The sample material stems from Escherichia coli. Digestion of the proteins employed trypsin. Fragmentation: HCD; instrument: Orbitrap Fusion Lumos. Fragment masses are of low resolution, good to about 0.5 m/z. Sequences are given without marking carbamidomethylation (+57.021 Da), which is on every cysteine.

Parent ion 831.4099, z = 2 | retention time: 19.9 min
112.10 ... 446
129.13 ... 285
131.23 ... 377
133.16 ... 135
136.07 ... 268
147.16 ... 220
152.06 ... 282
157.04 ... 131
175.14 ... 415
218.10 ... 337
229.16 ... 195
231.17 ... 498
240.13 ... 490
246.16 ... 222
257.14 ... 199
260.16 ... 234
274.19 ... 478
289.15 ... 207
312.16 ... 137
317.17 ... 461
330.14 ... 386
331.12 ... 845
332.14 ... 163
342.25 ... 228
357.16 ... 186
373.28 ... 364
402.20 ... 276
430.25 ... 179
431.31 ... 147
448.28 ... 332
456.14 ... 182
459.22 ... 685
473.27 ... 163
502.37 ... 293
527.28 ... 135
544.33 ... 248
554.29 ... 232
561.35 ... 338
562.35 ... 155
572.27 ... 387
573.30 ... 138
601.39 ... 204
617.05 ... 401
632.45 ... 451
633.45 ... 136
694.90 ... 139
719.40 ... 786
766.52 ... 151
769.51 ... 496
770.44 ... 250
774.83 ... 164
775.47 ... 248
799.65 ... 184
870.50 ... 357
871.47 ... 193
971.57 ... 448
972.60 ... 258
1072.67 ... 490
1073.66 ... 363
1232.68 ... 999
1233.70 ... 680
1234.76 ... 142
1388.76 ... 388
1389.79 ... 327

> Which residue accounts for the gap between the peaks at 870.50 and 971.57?
The gap is 101.07, which matches threonine (T), residue mass 101.05.

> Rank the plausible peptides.
ICGVCTTTHALSSVR
Confidence: confident

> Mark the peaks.
175.14: y1, 448.28: y4, 561.35: y5, 632.45: y6, 769.51: y7, 870.50: y8, 971.57: y9, 1072.67: y10, 1232.68: y11, 617.05: y11(2+), 1388.76: y13, 774.83: y14(2+), 331.12: b3, 430.25: b4, 544.33: y5-NH3, 572.27: b5-H2O, 246.16: a2, 402.20: a4, 257.14: y2-NH3 or b2-NH3, 274.19: b2 or y2, 694.90: y13(2+) or b13(2+), 573.30: b5-H2O 13C, 633.45: y6 13C, 770.44: y7 13C, 871.47: y8 13C, 972.60: y9 13C, 1073.66: y10 13C, 1233.70: y11 13C, 1389.79: y13 13C

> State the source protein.
Hydrogenase-2 large chain (hybC, P0ACE1), residues 60 to 74.

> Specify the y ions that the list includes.
y1, y4, y5, y6, y7, y8, y9, y10, y11, y13 and y14.

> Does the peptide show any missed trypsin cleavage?
No.

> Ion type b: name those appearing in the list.
b3 and b4.